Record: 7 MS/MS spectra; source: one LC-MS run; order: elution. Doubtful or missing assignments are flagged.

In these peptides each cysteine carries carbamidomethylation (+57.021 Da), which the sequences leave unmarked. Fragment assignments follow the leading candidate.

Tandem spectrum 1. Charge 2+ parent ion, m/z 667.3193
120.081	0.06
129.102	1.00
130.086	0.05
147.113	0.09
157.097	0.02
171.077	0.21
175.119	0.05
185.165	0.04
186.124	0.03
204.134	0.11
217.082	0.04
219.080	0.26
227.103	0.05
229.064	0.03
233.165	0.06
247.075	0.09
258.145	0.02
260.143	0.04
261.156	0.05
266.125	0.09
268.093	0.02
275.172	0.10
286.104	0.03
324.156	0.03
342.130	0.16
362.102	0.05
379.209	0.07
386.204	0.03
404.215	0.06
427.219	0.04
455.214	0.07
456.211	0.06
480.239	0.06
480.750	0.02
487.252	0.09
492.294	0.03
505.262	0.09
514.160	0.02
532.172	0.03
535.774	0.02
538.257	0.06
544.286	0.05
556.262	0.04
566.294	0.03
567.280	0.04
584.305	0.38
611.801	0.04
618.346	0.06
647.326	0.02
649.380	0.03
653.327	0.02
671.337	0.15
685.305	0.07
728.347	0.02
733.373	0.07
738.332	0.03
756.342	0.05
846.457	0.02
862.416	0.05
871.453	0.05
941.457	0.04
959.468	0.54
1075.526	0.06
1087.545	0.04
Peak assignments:
147.113  y1 +K
204.134  y2 +G
275.172  y3 +A
404.215  y4 +E
505.262  y5 +T
618.346  y6 +L
733.373  y7 +D
862.416  y8 +E
959.468  y9 +P
480.239  y9++
544.286  y10++ +K
247.075  b2 +DM
129.102  y1-H2O
130.086  y1-NH3
186.124  y2-H2O
258.145  y3-NH3
386.204  y4-H2O
487.252  y5-H2O
941.457  y9-H2O
535.774  y10-NH3++
229.064  b2-H2O
219.080  a2
342.130  internal-PED
455.214  internal-PEDL
556.262  internal-PEDLT
685.305  internal-PEDLTE
Interpretation: DMKPEDLTEAGK (99%)
Modifications: none | Taxon: Fusobacterium nucleatum
Probable second peptide in the scan: DMDTSISPPENK (2+, m/z 667.30): y2 261.156, b3 362.102, y5 584.305, y6 671.337, y8 871.453

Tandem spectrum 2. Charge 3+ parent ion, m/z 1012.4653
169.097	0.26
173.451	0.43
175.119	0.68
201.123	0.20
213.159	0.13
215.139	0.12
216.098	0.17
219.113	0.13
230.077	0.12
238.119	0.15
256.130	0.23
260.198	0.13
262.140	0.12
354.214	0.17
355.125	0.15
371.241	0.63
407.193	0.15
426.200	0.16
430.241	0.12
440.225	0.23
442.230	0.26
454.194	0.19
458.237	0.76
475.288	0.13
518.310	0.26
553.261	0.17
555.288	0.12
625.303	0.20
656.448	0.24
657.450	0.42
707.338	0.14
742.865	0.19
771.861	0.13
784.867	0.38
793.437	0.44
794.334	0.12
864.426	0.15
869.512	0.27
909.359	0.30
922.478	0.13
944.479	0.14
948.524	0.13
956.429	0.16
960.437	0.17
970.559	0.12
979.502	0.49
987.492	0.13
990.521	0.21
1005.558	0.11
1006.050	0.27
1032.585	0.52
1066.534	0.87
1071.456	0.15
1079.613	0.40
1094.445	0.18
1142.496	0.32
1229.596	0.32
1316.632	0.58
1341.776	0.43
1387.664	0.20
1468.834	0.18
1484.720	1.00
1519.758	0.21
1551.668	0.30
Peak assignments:
175.119  y1 +R
371.241  y3 +PV
518.310  y4 +F
793.437  y7 +GFA
922.478  y8 +E
979.502  y9 +G
1066.534  y10 +S
1229.596  y11 +Y
1316.632  y12 +S
1387.664  y13 +A
1484.720  y14 +P
742.865  y14++
458.237  b6
555.288  b7 +P
864.426  b10 +PPD
1551.668  b19
354.214  y3-NH3
169.097  b2-NH3
440.225  b6-H2O
430.241  a6
216.098  internal-GSA
219.113  internal-FA
230.077  internal-GGD
238.119  internal-SAP-H2O
256.130  internal-SAP
407.193  internal-PPPD
Interpretation: KGGGSAPPPDTGGGDDGGAPASYSGEGFAFPVR (90%)
Modifications: none | Taxon: Fusobacterium nucleatum

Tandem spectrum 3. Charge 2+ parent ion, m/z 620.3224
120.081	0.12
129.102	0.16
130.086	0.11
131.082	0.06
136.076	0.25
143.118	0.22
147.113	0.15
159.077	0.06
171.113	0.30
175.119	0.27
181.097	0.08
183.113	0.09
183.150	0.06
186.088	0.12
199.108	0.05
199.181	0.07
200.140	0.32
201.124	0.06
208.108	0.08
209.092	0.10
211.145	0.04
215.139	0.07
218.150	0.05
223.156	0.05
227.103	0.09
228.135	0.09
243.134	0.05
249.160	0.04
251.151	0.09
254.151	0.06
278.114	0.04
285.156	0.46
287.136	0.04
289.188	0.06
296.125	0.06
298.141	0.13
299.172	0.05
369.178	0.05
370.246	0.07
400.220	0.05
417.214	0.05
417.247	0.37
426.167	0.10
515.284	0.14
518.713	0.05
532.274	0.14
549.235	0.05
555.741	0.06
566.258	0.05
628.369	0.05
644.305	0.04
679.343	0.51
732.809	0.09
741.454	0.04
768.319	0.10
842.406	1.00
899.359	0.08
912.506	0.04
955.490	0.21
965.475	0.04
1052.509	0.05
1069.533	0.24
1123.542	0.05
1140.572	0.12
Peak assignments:
175.119  y1 +R
417.247  y3 +LE
532.274  y4 +D
679.343  y5 +F
842.406  y6 +Y
955.490  y7 +I
1069.533  y8 +N
1140.572  y9 +A
171.113  b2 +VA
285.156  b3 +N
287.136  y2-NH3
400.220  y3-NH3
1052.509  y8-NH3
1123.542  y9-NH3
143.118  a2
186.088  internal-AN
200.140  internal-NI-CO
215.139  internal-LE-CO
228.135  internal-NI
243.134  internal-LE
299.172  internal-ANI
426.167  internal-YFD
120.081  imm F
136.076  imm Y
Interpretation: VANIYFDLER (99%)
Modifications: none | Taxon: Fusobacterium nucleatum

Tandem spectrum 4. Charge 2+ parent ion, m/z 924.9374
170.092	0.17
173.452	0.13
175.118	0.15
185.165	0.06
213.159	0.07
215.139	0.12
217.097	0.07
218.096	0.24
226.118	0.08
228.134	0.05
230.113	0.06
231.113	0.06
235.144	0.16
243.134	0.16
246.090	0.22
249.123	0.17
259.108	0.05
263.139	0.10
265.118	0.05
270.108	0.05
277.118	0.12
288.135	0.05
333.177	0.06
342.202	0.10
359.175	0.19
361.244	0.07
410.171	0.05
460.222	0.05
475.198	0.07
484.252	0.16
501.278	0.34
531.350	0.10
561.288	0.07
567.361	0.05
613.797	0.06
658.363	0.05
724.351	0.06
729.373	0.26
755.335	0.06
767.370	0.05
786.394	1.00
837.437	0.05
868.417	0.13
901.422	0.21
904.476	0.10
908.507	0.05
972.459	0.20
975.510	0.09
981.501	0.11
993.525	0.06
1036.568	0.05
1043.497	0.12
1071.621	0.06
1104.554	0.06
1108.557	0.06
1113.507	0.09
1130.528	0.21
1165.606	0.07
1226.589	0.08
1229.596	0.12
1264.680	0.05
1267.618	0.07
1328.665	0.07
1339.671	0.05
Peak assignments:
361.244  y3 +TIK
531.350  y5 +GL
904.476  y9
975.510  y10 +A
1104.554  y11 +E
1267.618  y12 +Y
277.118  b2 +EF
259.108  b2-H2O
249.123  a2
Interpretation: EFFSAYEAGNSDGLTIK (90%)
Modifications: none | Taxon: Fusobacterium nucleatum
Probable second peptide in the scan: ELVLEVEQHLGNNVVR (2+, m/z 924.50): y1 175.118, b2 243.134, b3 342.202, y6 658.363, y8 908.507, y9 1036.568, y10 1165.606, y11 1264.680

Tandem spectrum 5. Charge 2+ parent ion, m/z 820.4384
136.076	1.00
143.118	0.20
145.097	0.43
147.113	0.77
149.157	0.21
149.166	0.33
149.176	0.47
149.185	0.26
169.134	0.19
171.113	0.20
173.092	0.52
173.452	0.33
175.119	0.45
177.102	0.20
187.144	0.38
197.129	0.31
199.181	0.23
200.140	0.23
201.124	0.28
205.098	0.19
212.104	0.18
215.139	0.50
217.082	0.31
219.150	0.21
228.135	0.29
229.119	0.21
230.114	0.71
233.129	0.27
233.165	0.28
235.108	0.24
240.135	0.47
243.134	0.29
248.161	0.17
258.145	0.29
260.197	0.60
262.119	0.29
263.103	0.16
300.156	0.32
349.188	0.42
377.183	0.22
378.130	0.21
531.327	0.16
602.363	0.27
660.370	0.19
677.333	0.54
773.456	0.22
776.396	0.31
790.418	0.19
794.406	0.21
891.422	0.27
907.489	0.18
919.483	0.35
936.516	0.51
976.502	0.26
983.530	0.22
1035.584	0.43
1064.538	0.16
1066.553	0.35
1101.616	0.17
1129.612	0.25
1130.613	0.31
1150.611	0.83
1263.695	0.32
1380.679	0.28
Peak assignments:
147.113  y1 +K
260.197  y2 +L
531.327  y4 +RD
660.370  y5 +E
773.456  y6 +I
936.516  y7 +Y
1035.584  y8 +V
1150.611  y9 +D
1263.695  y10 +L
173.092  b2 +TA
230.114  b3 +G
377.183  b4 +F
1380.679  b12
919.483  y7-NH3
212.104  b3-H2O
145.097  a2
349.188  a4
136.076  imm Y
Interpretation: TAGFLDVYIERDLK (99%)
Modifications: none | Taxon: Fusobacterium nucleatum

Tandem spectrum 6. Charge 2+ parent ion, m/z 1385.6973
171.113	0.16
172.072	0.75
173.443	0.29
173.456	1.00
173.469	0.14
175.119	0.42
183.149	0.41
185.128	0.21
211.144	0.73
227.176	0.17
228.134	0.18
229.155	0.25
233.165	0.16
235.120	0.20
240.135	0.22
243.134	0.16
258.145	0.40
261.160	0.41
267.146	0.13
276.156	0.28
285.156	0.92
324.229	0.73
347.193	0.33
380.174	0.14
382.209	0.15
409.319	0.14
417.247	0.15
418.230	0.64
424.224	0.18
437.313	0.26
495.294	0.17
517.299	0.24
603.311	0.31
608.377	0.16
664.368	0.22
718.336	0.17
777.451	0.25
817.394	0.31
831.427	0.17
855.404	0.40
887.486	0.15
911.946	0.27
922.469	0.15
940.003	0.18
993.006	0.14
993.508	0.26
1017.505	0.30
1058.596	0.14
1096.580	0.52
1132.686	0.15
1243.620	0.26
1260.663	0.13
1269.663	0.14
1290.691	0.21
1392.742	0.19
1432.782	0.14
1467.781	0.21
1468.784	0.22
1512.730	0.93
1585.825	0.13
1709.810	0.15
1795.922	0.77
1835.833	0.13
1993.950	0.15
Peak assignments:
276.156  y2 +EK
347.193  y3 +A
418.230  y4 +A
517.299  y5 +V
664.368  y6 +F
777.451  y7 +L
1835.833  y16
1243.620  y22++
172.072  b2 +NG
285.156  b3 +I
382.209  b4 +P
495.294  b5 +L
608.377  b6 +I
1993.950  b18
258.145  y2-H2O
267.146  b3-H2O
324.229  internal-IPL
437.313  internal-IPLI
Interpretation: NGIPLIIVDDENRENEGDLFVAAEK (50%) or NGIPLIIVDDENRENEGDIFVAAEK (50%)
The I/L forms fit the peaks equally well.

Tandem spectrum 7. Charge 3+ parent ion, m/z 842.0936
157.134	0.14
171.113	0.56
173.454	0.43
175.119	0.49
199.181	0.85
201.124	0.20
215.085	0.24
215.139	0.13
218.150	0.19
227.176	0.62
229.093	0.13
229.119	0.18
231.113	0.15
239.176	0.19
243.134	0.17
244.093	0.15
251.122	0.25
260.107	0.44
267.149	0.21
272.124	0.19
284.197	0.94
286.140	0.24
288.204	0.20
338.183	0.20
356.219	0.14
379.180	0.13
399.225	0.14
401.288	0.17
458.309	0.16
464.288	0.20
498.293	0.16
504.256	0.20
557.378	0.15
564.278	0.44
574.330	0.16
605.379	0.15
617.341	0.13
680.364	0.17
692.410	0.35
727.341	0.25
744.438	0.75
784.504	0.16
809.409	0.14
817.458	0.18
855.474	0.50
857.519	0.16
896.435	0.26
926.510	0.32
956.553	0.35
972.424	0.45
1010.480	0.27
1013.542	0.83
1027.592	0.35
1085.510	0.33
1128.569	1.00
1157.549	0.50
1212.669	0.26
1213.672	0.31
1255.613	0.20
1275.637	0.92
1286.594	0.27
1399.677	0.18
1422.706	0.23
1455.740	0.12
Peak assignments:
175.119  y1 +R
288.204  y2 +L
574.330  y5 +ANT
744.438  y7 +GI
857.519  y8 +I
229.119  b2 +LD
201.124  a2
Interpretation: LDVETVLDDNYDFQIGIANTLR (90%)
Modifications: none | Taxon: Fusobacterium nucleatum
Probable second peptide in the scan: GAMFFDSAYSFGIIR (2+, m/z 841.41): b3 260.107, y3 401.288, y4 458.309, y5 605.379, y6 692.410, y7 855.474, y8 926.510, y9 1013.542, y10 1128.569, y11 1275.637, y12 1422.706

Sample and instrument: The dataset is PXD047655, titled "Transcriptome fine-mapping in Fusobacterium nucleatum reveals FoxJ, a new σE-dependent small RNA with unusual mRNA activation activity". Sample from Fusobacterium nucleatum subsp. nucleatum ATCC 23726. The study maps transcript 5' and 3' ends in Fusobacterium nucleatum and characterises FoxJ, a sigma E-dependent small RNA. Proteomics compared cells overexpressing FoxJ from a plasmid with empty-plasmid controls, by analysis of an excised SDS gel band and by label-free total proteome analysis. Enzyme used for proteolysis: trypsin. The instrument was Orbitrap Fusion, and the fragmentation method was HCD.